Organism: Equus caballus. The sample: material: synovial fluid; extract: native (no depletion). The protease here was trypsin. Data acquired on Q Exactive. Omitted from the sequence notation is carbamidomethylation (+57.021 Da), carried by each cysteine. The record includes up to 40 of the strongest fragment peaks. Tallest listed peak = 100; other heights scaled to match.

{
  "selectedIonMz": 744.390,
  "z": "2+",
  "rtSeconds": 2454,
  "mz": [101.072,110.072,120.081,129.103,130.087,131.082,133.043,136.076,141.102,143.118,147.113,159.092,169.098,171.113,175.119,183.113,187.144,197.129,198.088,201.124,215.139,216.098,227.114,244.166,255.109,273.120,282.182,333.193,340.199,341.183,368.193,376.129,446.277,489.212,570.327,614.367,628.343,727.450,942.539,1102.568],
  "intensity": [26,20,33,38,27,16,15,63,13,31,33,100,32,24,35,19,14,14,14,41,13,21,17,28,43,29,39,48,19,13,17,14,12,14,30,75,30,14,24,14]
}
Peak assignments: 147.11: y1 +K | 333.19: y2 +W | 446.28: y3 +L | 614.37: y5 +PA | 727.45: y6 +L | 942.54: y8 +SQ | 1102.57: y9 +C | 273.12: b4 | 129.10: y1-H2O | 130.09: y1-NH3 | 255.11: b4-H2O | 368.19: b5-H2O | 198.09: internal GGT-H2O | 216.10: internal GGT | 282.18: internal LPA | 376.13: internal CSQ | 489.21: internal LCSQ | 101.07: Q immonium | 133.04: C(cam) immonium | 159.09: W immonium
Leading candidate: GGGTLCSQLPALWK
Conf.: confident, 98%
Modifications: only the fixed ones
Chemical formula: C66H106N18O19S
Calculated mass: 1486.7602 Da
Cleavages seen: 8 of 13
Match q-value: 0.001
Protein: Deoxyribonuclease-2-alpha (DNASE2, F7BNI3)
Organism: Equus caballus
Stretches of unproven order: G1-T4, S7-Q8, P10-A11